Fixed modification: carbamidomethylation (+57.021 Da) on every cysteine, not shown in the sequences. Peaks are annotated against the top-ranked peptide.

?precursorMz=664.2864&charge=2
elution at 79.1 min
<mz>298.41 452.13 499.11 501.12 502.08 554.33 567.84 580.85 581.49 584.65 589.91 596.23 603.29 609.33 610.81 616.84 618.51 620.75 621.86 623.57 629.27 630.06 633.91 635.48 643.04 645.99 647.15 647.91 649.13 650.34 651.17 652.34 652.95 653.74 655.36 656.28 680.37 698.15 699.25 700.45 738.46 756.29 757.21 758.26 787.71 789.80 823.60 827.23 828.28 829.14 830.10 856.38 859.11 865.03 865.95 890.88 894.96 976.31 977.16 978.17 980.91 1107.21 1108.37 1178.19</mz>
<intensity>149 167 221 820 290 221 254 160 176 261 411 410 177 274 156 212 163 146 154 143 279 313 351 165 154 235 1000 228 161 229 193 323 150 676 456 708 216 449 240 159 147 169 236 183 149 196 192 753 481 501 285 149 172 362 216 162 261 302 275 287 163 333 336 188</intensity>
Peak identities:
* 499.11 = y4
* 501.12 = b5
* 502.08 = b5 isotope
* 630.06 = b6
* 655.36 = precursor-H2O 2+
* 698.15 = y6
* 699.25 = y6 isotope
* 827.23 = y7
* 828.28 = y7 isotope
* 829.14 = b8
* 830.10 = b8 isotope
* 976.31 = b9
* 1107.21 = b10
First choice: DATNVEQAFMAM 99%
Mods: none
Elemental formula: C55H86N14O20S2
Calculated monoisotopic mass: 1326.5584 Da
Intensity explained: 30%
Bond coverage: 5 of 11
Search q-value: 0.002
Cleavage: one end was not made by the enzyme
Residues the ladder does not order: D1-V5, Q7-A8, A11-M12

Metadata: Proteins were cut into peptides with trypsin. How were the ions fragmented? By CID. Fragments were measured at unit resolution, so match them within 0.5 m/z.